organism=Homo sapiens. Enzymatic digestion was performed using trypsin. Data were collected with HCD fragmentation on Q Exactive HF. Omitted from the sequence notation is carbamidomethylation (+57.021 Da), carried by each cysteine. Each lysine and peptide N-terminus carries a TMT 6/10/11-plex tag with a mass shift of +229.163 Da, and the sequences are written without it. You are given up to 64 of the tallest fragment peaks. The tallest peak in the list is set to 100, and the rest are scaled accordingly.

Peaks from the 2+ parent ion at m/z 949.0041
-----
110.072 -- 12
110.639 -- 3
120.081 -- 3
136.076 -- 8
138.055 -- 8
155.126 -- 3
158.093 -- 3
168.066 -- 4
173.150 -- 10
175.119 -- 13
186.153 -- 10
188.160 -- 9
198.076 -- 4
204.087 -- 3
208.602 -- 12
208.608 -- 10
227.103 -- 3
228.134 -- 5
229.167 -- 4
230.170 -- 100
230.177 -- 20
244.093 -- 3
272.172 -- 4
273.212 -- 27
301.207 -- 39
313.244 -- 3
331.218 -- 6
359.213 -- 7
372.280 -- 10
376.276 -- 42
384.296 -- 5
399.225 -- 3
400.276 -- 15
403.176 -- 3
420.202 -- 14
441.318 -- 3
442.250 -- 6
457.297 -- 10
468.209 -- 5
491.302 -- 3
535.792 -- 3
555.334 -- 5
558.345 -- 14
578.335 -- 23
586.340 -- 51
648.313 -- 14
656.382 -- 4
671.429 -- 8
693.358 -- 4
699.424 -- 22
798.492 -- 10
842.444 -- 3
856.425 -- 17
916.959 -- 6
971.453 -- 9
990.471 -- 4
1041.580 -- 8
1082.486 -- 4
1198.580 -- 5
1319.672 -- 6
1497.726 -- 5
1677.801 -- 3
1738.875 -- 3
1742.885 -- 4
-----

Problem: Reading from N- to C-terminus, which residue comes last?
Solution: Lysine (K).

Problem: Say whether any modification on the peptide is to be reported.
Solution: No modifications to list.

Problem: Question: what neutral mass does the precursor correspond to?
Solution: The calculation (m/z − 1.00728) × 2 returns 1895.994 Da.

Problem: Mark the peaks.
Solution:
* 376.28 = y1 +K
* 491.30 = y2 +D
* 578.34 = y3 +S
* 693.36 = y4 +D
* 856.43 = y5 +Y
* 971.45 = y6 +D
* 1198.58 = y8 +VQ
* 1497.73 = y11 +GEI
* 301.21 = b1 +A
* 400.28 = b2 +V
* 457.30 = b3 +G
* 586.34 = b4 +E
* 699.42 = b5 +I
* 798.49 = b6 +V
* 1041.58 = b8 +QD
* 1319.67 = b10 +YD
* 1082.49 = y7-NH3
* 273.21 = a1
* 372.28 = a2
* 558.35 = a4
* 671.43 = a5
* 228.13 = int. VQ
* 244.09 = int. QD
* 399.23 = int. VGEI
* 136.08 = immonium Y
* 230.17 = cleaved tag

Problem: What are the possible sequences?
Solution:
* AVGEIVQDYDSDK	99%

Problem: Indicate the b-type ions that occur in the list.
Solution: b1, b2, b3, b4, b5, b6, b8 and b10.

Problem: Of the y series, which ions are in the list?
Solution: y1, y2, y3, y4, y5, y6, y8 and y11.

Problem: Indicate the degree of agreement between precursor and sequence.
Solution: The calculated value is m/z 949.0014, and the resulting error is +2.9 ppm.

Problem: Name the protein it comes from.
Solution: Copine-8 (CPNE8, Q86YQ8), residues 346 to 358.